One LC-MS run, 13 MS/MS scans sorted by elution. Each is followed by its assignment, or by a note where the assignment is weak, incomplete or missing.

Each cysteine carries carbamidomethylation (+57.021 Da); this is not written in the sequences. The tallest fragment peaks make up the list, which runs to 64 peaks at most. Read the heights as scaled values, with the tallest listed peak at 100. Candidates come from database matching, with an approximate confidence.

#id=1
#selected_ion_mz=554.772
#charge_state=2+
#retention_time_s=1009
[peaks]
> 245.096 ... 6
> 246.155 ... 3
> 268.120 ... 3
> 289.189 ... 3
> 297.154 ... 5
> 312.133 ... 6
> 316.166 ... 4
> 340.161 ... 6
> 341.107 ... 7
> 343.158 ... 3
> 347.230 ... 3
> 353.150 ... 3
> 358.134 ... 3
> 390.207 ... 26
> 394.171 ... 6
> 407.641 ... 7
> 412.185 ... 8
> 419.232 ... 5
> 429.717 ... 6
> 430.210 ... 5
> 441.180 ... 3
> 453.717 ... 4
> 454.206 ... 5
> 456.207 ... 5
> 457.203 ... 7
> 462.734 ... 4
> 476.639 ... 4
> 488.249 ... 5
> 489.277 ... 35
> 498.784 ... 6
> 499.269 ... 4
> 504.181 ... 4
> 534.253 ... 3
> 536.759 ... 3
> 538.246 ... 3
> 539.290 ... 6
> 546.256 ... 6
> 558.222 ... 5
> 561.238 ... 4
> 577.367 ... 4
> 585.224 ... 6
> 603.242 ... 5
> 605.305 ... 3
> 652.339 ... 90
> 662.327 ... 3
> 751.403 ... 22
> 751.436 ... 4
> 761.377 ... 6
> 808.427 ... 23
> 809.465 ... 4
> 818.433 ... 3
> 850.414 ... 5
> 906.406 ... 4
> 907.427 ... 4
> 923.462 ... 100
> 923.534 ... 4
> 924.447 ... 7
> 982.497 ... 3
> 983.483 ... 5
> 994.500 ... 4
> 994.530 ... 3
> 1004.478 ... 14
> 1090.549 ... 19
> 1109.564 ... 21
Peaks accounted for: -
Top candidate: no peptide assigned

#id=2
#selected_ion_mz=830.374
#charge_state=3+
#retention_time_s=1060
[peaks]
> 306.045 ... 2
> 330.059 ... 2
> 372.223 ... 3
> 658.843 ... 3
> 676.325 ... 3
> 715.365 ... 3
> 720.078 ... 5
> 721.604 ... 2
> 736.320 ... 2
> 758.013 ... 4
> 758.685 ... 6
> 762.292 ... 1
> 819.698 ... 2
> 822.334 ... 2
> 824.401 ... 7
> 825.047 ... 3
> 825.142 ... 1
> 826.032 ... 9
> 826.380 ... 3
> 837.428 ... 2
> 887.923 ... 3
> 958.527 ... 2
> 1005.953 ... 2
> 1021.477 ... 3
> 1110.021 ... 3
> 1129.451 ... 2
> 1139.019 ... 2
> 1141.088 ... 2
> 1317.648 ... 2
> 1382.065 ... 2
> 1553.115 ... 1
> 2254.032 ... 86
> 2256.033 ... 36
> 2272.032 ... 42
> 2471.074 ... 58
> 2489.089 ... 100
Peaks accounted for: -
Top candidate: none found

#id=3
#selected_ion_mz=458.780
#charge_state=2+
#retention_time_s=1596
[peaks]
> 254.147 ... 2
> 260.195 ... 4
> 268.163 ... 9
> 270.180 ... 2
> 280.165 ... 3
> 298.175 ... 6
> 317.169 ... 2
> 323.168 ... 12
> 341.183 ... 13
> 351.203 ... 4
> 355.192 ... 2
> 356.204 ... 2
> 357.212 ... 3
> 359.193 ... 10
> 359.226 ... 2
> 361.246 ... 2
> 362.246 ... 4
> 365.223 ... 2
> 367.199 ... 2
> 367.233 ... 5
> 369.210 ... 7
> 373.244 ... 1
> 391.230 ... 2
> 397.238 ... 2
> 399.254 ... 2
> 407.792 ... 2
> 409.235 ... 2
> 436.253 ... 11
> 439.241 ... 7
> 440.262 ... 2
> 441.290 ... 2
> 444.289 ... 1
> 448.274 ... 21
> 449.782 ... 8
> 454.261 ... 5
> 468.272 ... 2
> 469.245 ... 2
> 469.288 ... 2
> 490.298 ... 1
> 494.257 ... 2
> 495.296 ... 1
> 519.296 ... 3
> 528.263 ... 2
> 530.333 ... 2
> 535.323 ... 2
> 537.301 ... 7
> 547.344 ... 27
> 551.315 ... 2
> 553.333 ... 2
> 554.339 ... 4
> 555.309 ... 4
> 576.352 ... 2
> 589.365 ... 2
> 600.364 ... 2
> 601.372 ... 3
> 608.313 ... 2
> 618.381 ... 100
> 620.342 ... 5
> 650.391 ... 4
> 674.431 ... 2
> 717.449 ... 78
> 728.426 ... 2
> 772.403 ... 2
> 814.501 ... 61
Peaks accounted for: -
Top candidate: unknown
Several fragments fit a peptide of similar m/z: TPVAVSTIK [z=2] - y2 260.195, b3 298.175, y3 361.246, b4 369.210, y4 448.274, y5 547.344, y6 618.381, y7 717.449, y8 814.501

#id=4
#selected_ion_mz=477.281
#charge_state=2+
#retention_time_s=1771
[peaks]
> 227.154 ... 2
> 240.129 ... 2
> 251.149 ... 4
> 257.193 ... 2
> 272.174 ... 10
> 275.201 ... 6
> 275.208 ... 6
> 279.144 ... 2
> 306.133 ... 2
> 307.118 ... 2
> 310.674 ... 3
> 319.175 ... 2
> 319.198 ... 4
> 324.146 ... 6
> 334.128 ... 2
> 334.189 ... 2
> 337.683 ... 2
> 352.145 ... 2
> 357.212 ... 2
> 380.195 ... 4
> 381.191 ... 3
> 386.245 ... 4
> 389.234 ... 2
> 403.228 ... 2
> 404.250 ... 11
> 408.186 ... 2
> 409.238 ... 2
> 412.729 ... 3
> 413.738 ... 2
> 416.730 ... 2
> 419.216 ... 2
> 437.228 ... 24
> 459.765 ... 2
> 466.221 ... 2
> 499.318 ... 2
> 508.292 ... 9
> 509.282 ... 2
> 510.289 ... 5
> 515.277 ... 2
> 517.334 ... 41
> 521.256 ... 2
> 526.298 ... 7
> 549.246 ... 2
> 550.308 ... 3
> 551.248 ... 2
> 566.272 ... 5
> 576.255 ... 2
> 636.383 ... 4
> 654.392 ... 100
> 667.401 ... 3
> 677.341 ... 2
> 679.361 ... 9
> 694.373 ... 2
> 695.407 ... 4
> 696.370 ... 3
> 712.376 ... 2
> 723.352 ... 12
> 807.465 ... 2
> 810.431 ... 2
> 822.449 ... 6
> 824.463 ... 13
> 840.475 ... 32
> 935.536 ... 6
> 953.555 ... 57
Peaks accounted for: {"y2": 275.208, "y4": 517.334, "b2": 324.146, "b3": 437.228, "b4": 566.272, "b5": 679.361, "b2-H2O": 306.133, "b3-H2O": 419.216, "a3": 409.238, "parent": 953.555}
Top candidate: HWIELKK - possible, 60%

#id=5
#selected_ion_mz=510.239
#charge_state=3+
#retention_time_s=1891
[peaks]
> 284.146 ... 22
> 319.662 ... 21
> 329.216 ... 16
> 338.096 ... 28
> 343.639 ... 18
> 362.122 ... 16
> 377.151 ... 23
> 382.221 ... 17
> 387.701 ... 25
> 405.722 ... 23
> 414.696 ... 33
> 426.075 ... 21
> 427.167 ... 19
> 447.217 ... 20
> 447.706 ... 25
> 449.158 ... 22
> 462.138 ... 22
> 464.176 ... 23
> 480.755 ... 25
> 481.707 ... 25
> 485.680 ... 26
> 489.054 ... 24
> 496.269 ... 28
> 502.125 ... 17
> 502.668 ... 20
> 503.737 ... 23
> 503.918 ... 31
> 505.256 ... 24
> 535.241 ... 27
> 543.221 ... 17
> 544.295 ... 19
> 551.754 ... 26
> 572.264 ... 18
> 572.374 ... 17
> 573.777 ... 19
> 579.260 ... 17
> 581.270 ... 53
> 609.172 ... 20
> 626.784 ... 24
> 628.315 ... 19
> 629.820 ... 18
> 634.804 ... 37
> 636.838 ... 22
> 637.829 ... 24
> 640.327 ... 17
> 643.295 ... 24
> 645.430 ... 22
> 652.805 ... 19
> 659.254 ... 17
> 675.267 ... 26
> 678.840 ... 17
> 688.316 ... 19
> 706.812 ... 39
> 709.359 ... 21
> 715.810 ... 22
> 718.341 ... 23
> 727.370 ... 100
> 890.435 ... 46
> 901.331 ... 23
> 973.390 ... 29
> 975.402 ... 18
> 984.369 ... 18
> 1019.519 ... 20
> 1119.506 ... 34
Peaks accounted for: -
Top candidate: no reliable match

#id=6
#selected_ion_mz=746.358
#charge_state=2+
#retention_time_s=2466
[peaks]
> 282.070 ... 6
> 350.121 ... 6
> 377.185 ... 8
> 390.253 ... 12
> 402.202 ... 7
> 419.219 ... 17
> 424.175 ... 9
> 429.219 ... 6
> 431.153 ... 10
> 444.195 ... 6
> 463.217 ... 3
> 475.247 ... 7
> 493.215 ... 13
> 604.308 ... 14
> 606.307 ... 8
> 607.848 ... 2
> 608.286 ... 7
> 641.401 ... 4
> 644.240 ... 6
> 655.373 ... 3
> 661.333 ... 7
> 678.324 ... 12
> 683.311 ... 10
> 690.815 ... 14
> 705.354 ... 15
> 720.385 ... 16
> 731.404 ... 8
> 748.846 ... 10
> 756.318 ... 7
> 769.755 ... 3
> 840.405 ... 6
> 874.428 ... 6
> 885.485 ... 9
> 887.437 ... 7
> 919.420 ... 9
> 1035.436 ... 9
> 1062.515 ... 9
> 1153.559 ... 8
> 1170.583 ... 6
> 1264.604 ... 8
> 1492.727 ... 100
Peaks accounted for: -
Top candidate: unassigned

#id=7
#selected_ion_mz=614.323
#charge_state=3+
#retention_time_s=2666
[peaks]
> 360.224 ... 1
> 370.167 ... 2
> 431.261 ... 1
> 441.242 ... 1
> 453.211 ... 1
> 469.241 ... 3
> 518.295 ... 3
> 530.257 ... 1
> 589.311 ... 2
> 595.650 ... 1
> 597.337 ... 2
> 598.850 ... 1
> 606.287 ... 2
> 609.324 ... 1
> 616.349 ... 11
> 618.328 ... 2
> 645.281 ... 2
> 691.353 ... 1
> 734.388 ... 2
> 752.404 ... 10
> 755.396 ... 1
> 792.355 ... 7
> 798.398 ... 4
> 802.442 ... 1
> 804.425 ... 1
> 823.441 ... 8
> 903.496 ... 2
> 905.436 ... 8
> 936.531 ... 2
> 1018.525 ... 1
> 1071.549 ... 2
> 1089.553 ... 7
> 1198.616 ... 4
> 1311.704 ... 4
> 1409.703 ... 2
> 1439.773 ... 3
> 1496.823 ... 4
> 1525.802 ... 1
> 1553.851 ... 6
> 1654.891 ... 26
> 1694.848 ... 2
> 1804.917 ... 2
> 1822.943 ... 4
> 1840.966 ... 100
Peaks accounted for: {"y5": 606.287, "y8": 905.436, "y9": 1018.525, "y10": 1089.553, "b10^2+": 618.328, "b13^2+": 798.398, "y10-H2O": 1071.549, "y13-H2O^2+": 752.404, "b10-H2O^2+": 609.324}
Top candidate: YRFREALGELM(+15.99)NVAR - probable, 90%
Modifications: oxidation on M11; Calculated monoisotopic mass: 1839.9414 Da

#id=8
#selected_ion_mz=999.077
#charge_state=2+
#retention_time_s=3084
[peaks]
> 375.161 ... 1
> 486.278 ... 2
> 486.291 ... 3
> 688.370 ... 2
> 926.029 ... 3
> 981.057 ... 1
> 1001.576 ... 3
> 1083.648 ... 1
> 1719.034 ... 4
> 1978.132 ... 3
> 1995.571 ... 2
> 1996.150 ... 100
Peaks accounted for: -
Top candidate: unidentified

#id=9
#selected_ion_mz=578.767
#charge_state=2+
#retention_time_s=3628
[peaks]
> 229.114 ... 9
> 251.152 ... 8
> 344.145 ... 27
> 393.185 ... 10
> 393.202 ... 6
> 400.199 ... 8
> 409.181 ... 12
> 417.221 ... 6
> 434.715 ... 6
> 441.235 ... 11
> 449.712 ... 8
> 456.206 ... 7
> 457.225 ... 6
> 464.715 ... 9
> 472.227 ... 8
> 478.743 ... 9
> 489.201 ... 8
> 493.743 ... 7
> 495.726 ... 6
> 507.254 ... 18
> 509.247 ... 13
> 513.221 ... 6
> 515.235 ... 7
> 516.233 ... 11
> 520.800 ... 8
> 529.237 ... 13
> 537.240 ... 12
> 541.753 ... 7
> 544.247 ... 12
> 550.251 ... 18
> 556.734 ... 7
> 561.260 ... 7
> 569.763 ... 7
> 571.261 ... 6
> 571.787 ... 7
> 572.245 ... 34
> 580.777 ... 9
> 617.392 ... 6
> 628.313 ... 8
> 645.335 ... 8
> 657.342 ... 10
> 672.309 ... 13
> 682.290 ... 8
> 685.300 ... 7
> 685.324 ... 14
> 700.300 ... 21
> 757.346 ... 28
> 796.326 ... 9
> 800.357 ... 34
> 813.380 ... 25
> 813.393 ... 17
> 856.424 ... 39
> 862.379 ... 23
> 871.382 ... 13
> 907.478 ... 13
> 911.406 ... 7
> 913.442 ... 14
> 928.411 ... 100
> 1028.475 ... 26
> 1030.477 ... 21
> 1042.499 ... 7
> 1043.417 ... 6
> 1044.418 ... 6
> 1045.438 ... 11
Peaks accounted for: -
Top candidate: not identified

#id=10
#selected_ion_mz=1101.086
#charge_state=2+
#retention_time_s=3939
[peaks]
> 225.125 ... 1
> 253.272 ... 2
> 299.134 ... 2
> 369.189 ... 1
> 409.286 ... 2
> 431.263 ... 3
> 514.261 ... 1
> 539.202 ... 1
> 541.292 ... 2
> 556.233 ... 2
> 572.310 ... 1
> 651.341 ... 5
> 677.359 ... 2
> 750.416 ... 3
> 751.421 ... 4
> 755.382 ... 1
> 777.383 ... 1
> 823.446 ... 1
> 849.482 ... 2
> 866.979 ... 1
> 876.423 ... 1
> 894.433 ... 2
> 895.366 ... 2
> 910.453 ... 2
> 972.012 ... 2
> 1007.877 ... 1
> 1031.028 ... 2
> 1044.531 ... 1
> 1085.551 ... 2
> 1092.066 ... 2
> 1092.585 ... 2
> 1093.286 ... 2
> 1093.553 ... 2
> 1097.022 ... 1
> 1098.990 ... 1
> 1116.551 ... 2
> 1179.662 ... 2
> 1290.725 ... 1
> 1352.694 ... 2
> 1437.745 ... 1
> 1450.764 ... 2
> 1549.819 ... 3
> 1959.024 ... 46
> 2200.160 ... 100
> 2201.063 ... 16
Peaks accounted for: -
Top candidate: unassigned
Several fragments fit a peptide of similar m/z: LQPESQNLNEVVVVGYGVQK [z=2] - y4 431.263, y6 651.341, y7 750.416, y8 849.482, b14 1549.819, y18 1959.024

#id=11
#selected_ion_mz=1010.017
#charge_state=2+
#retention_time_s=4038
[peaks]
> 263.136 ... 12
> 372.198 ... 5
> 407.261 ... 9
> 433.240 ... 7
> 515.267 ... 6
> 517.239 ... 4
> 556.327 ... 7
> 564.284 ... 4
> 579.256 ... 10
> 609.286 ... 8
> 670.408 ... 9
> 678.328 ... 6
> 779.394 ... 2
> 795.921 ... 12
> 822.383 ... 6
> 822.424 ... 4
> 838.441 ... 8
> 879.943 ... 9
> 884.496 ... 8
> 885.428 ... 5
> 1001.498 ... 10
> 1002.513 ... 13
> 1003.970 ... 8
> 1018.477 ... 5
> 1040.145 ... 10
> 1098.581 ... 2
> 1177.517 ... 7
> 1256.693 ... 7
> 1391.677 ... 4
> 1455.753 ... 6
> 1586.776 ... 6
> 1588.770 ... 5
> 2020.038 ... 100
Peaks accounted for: {"y8": 884.496, "y10": 1098.581, "y14": 1455.753, "y15": 1586.776, "b2": 263.136, "b4": 433.240, "b5": 564.284, "b6": 678.328, "b10-H2O": 1018.477, "parent-NH3^2+": 1001.498}
Top candidate: VYAVMNTAADVTDLHLASK - probable, 90%
Modifications: none; Calculated monoisotopic mass: 2018.0143 Da

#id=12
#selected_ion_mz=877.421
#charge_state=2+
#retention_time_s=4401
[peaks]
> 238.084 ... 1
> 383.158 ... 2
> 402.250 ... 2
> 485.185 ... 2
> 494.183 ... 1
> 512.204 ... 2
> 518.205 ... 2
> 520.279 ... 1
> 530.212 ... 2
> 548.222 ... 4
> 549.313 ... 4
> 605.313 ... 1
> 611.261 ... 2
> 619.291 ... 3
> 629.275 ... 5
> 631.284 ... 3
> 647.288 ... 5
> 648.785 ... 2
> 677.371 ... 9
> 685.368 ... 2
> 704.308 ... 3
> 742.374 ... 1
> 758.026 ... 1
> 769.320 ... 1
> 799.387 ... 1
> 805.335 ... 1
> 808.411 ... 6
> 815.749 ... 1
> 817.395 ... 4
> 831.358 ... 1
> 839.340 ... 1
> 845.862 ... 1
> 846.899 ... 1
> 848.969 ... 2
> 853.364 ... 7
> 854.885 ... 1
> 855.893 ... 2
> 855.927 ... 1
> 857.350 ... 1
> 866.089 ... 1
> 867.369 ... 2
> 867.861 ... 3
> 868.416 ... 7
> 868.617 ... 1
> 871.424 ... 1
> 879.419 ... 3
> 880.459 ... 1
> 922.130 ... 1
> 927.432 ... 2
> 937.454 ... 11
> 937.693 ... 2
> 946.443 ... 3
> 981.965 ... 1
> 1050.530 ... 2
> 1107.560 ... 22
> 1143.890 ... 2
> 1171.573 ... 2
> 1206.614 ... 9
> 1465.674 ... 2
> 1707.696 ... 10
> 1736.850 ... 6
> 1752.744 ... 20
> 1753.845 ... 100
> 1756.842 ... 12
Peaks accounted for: -
Top candidate: no reliable match
Several fragments fit a peptide of similar m/z: TNTTEVGLEMQFLNR [z=2] - y4 549.313, y5 677.371, y6 808.411, y7 937.454, y9 1107.560

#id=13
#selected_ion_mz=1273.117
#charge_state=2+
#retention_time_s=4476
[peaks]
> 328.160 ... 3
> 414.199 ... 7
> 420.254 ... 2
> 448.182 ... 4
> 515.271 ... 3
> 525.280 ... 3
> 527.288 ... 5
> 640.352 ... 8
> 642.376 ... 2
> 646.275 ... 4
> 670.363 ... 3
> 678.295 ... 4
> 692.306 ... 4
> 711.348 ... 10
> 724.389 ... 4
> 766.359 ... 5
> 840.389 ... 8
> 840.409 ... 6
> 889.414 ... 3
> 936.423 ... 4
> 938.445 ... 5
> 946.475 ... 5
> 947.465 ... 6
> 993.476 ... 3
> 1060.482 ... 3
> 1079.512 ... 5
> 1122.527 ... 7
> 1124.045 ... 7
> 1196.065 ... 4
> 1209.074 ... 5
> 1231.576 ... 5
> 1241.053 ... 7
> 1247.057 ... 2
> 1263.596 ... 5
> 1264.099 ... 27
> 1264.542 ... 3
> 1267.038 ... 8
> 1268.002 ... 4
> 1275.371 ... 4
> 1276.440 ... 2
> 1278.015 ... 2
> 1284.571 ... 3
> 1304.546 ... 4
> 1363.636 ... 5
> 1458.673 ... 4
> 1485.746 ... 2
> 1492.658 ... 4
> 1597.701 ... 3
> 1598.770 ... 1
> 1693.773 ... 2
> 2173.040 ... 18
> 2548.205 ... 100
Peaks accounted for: -
Top candidate: unassigned

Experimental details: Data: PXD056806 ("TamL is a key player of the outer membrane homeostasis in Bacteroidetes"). Species: Flavobacterium johnsoniae. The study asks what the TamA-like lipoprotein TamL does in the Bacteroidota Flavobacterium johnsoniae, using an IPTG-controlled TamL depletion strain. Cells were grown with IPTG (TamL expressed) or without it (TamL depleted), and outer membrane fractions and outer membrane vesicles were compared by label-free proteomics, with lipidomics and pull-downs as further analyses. Sample conditions: medium: CYE medium. The peptides result from digestion with trypsin. The data come from timsTOF Pro.